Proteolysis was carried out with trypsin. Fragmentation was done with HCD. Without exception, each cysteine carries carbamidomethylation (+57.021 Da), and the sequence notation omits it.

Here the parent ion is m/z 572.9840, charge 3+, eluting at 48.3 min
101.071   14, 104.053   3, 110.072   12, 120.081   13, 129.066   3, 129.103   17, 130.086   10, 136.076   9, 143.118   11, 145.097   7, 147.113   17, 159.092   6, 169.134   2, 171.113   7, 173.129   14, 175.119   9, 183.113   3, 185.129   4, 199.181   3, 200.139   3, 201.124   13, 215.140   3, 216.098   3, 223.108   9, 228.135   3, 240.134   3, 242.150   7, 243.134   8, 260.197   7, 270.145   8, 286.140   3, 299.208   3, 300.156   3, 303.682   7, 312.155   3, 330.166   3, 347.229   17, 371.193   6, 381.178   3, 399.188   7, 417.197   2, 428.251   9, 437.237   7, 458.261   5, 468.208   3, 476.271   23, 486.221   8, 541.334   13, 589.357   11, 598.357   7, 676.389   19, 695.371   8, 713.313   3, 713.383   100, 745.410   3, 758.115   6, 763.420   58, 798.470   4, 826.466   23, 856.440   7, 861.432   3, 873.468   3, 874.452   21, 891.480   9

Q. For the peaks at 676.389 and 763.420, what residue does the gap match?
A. Subtraction gives 87.031, which matches the residue mass of serine (S) (87.032).

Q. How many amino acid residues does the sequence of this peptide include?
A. A total of 16 residues.

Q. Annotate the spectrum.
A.
y_1: 147.11
y_2: 260.20
y_3: 347.23
y_4: 476.27
y_5: 589.36
y_6: 676.39
y_7: 763.42
y_8: 891.48
b_3: 299.21
b_4: 428.25
b_5: 541.33
b_6: 598.36
b_7: 713.38
b_8: 826.47
y_1-H2O: 129.10
y_1-NH3: 130.09
y_4-H2O: 458.26
y_7-H2O: 745.41
y_8-H2O: 873.47
y_8-NH3: 874.45
y_8-H2O++: 437.24
b_7-H2O: 695.37
a_8: 798.47
int(GI-CO): 143.12
int(GI): 171.11
int(SI-CO): 173.13
int(SI-H2O): 183.11
int(SI): 201.12
int(IE-CO): 215.14
int(QS): 216.10
int(IQ): 242.15
int(IE): 243.13
int(LGD): 286.14
int(GIE): 300.16
int(SIE-H2O): 312.16
int(SIE): 330.17
int(SSIE): 417.20
Q immonium: 101.07

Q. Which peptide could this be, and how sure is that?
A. KGIELGDIQSSIESIK
Certainty: 99%

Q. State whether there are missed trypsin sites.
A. No cut occurred after K1, so the count is 1.